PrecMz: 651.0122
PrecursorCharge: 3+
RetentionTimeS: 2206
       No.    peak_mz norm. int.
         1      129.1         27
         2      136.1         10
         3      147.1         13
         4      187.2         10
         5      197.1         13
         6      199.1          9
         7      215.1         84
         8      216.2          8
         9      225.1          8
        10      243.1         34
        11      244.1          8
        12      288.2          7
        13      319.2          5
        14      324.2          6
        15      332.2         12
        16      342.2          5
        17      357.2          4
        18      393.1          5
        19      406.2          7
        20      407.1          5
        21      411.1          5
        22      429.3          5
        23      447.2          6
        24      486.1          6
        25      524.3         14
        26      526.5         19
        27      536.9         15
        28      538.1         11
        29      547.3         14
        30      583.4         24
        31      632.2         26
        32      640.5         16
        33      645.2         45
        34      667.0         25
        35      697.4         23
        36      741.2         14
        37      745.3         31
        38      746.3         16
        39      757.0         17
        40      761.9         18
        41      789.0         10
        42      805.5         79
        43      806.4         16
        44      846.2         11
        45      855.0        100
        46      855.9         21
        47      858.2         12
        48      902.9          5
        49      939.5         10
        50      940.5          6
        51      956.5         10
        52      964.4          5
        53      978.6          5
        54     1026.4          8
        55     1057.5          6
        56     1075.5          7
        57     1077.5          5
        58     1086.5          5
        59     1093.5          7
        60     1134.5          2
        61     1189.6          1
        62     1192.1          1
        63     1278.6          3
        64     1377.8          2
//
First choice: EIVSELDK[+42.0106]HIIGQDNAK
Reliability: 90%
Mods: acetylation on K8
Monoisotopic mass: 1950.0058 Da
Precursor mass error: +4.6 ppm
Explained intensity: 65%
Cleavages seen: 13 of 16
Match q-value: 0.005
Stretches of unproven order: E1-I2, L6-D7, N15-A16
Fragment ions:
855.0	y15 2+
215.1	a2
805.5	y14 2+
645.2	p-H2O 3+
243.1	b2
745.3	y7
129.1	y1-H2O
632.2	y6
583.4	y10 2+
697.4	y12 2+
761.9	y13 2+
746.3	y7 13C
547.3	b9 2+
147.1	y1
332.2	y3
939.5	b8-NH3
956.5	b8
225.1	b2-H2O
288.2	y5 2+
1093.5	b9
1075.5	b9-H2O
324.2	b3-H2O
447.2	y4
940.5	b8-NH3 13C
411.1	b4-H2O
429.3	b4
342.2	b3
1189.6	b10-NH3

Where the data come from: The sample was digested using trypsin. Mass spectrometer Orbitrap Fusion, fragmentation HCD. Fragment m/z values are accurate only to about 0.5.